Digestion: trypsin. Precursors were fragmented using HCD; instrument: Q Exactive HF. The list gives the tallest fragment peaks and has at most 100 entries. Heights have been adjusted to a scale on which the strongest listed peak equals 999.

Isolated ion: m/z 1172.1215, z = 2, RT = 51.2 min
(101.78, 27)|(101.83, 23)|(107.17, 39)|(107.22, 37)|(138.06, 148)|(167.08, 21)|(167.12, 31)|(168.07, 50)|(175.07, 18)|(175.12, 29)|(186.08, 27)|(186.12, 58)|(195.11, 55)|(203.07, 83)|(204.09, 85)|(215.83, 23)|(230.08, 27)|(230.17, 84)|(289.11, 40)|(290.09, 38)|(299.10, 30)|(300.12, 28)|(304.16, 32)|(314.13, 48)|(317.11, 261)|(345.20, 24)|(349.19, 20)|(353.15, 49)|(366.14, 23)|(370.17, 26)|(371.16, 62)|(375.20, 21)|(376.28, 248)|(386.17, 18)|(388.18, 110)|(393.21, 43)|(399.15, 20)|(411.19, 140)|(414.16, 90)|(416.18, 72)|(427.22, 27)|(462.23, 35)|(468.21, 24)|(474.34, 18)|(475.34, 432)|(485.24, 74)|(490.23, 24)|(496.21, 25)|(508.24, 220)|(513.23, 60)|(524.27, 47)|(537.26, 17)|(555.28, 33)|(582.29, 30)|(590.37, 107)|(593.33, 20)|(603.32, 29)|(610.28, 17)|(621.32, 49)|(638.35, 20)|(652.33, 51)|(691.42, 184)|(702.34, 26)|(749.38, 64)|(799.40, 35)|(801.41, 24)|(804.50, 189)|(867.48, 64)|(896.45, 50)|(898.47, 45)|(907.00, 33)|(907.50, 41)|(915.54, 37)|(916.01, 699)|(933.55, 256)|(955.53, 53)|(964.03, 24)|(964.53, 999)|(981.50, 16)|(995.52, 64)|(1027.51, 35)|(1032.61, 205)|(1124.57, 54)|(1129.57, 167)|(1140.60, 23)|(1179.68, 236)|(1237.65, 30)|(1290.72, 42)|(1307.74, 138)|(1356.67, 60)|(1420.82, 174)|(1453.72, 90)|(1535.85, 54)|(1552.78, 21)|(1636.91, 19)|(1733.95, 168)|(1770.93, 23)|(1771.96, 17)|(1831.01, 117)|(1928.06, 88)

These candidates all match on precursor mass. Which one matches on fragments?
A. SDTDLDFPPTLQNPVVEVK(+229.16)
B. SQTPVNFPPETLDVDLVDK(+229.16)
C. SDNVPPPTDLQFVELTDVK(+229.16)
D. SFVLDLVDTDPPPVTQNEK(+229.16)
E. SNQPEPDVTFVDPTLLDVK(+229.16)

The peptide is SDNVPPPTDLQFVELTDVK(+229.16) (C).

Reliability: very strong, 99%
Explained peaks:
mz,ion
167.12,int. PP-28
175.07,a2
195.11,int. PP
203.07,b2
230.08,int. DN
230.17,intact tag
289.11,a3
299.10,b3-18
314.13,int. PTD
317.11,b3
375.20,int. QFV
376.28,y1
388.18,a4
393.21,int. PPPT
399.15,b4-17
411.19,int. PPTD
416.18,b4
427.22,int. PTDL
475.34,y2
485.24,a5
496.21,b5-17
508.24,int. PPPTD
513.23,b5
524.27,int. PPTDL
555.28,int. PTDLQ
582.29,a6
590.37,y3
610.28,b6
621.32,int. PPPTDL
652.33,int. PPTDLQ
691.42,y4
702.34,int. PTDLQF
804.50,y5
867.48,y13(2+)
907.00,y14-18(2+)
907.50,y14-17(2+)
915.54,y6-18
916.01,y14(2+)
933.55,y6
955.53,y15-18(2+)
964.53,y15(2+)
1032.61,y7
1179.68,y8
1290.72,y9-17
1307.74,y9
1420.82,y10
1535.85,y11
1636.91,y12
1733.95,y13
1831.01,y14
1928.06,y15